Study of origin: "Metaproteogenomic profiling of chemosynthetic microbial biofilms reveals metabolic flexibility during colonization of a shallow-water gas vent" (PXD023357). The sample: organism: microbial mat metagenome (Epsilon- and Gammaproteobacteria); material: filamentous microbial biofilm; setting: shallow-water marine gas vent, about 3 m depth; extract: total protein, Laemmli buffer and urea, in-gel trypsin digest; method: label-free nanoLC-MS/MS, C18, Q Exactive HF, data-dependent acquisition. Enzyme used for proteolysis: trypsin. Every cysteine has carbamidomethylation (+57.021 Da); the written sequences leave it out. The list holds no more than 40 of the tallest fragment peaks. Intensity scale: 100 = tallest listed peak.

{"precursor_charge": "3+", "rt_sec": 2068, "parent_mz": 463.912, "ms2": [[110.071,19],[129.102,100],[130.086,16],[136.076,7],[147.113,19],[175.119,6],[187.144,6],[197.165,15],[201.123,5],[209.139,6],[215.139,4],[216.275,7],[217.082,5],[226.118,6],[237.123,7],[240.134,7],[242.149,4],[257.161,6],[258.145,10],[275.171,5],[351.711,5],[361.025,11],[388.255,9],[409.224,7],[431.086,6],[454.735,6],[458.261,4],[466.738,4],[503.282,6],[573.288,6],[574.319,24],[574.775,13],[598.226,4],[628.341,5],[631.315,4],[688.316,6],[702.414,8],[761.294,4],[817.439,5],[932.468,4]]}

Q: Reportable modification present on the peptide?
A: Yes, specifically deamidation on N6.

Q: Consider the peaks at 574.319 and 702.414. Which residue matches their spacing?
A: gap=128.095; residue=lysine (K); residue mass=128.095

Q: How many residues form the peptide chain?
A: Residues: 12.

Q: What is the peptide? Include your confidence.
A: KITDDN[Deamidated]KADLQK
Reliability: high, 99%

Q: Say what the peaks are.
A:
y1 147.113
y2 275.171
y3 388.255
y4 503.282
y5 574.319
y6 702.414
y6 2+ 351.711
y7 817.439
y7 2+ 409.224
y8 932.468
y8 2+ 466.738
y10 2+ 574.775
y11 2+ 631.315
b4 458.261
b5 573.288
b6 688.316
y1-H2O 129.102
y1-NH3 130.086
y2-H2O 257.161
y2-NH3 258.145

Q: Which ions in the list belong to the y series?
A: y1, y2, y3, y4, y5, y6, y7, y8, y10 and y11.